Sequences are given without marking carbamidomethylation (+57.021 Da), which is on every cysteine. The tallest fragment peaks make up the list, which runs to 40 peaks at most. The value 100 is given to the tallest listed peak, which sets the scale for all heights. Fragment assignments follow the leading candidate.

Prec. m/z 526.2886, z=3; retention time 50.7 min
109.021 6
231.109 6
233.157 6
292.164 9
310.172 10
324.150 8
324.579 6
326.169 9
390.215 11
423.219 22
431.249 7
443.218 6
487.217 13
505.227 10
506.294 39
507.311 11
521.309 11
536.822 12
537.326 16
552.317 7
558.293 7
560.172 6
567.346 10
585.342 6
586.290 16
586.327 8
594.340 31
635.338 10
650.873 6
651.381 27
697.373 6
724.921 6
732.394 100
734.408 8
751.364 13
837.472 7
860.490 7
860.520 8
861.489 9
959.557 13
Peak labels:
- y6, 732.394
- y4, 506.294
- y10^2, 594.340
- PEPV internal, 423.219
- PEPVY internal, 586.290
- b4-H2O, 487.217
- y8, 959.557
- y9^2, 536.822
- y5, 635.338
- b4, 505.227
- y2, 310.172
- EPV internal, 326.169
- y2-H2O, 292.164
- y7, 860.490
- y10-H2O^2, 585.342
- y11^2, 650.873
Possible peptides:
#1 EFLDLVKPEPVYK (secure)
Modified residues: none
Chemical formula: C76H117N15O21
Precursor mass error: -6.9 ppm
Intensity explained: 59%
Bonds covered: 9 of 12
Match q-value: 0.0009
Protein's organism: Homo sapiens
Order taken from the database: E1-F2, P10-V11, Y12-K13

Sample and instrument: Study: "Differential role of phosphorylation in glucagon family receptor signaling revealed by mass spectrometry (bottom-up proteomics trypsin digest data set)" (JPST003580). Sampled organism(s): Homo sapiens. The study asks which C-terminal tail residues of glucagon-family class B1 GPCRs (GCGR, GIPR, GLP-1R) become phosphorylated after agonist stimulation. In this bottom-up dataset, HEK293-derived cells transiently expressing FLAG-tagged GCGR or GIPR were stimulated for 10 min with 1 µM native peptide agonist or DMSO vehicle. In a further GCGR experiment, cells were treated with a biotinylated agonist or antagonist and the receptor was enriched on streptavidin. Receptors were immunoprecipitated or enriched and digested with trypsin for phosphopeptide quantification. Experimental condition: strain: FreeStyle 293-F; material: cells; treatment: glucagon (1-29); dose: 1 µM; time: 10 min. Digested with trypsin.